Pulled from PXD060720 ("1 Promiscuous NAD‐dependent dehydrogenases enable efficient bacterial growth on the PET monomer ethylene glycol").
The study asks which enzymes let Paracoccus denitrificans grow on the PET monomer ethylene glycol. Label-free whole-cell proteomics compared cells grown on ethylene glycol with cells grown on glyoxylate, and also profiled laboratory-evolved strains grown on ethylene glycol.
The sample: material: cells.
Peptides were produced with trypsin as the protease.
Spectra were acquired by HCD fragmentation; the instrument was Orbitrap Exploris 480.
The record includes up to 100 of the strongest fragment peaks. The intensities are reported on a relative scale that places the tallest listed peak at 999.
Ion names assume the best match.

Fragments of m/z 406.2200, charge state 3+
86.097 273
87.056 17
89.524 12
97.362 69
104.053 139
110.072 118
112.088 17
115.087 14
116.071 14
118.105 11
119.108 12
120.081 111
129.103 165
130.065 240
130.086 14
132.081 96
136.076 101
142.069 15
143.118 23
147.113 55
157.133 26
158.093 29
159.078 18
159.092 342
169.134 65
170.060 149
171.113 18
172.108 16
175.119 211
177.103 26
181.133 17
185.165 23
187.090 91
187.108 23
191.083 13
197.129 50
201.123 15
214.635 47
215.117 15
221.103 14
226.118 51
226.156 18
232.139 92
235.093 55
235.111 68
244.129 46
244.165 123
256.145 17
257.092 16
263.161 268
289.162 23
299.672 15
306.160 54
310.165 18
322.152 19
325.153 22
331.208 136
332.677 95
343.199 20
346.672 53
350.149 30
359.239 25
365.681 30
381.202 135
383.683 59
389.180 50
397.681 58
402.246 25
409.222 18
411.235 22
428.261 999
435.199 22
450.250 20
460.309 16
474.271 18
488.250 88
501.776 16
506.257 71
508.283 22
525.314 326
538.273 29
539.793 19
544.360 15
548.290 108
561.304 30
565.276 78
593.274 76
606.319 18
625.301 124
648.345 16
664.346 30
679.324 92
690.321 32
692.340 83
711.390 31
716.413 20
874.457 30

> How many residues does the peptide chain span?
Residue count: 10.

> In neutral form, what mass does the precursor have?
Result 1215.638 Da; calc: (m/z − 1.00728) × 3.

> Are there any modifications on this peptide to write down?
No reportable modification.

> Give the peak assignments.
175.119 is y1 +R, 232.139 is y2 +G, 331.208 is y3 +V, 428.261 is y4 +P, 214.635 is y4++, 525.314 is y5 +P, 263.161 is y5++, 711.390 is y6 +W, 874.457 is y7 +Y, 501.776 is y8++ +K, 343.199 is b3 +VDK, 506.257 is b4 +Y, 692.340 is b5 +W, 346.672 is b5++, 158.093 is y1-NH3, 215.117 is y2-NH3, 411.235 is y4-NH3, 508.283 is y5-NH3, 488.250 is b4-H2O, 187.108 is a2, 664.346 is a5, 169.134 is int(PV-CO), 197.129 is int(PV), 244.129 is int(DK), 322.152 is int(YW-CO), 350.149 is int(YW), 593.274 is int(DKYW), 112.088 is Imm-R-NH3, 136.076 is Imm-Y, 159.092 is Imm-W

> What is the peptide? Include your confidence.
VDKYWPPVGR 99%

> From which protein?
Glycine dehydrogenase (decarboxylating) (gcvP, A1B4J2), residues 908 to 917.

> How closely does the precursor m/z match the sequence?
Using the theoretical m/z of 406.2206, one obtains an error of -1.5 ppm.

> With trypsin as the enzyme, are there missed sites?
1; cleavage was missed after K3.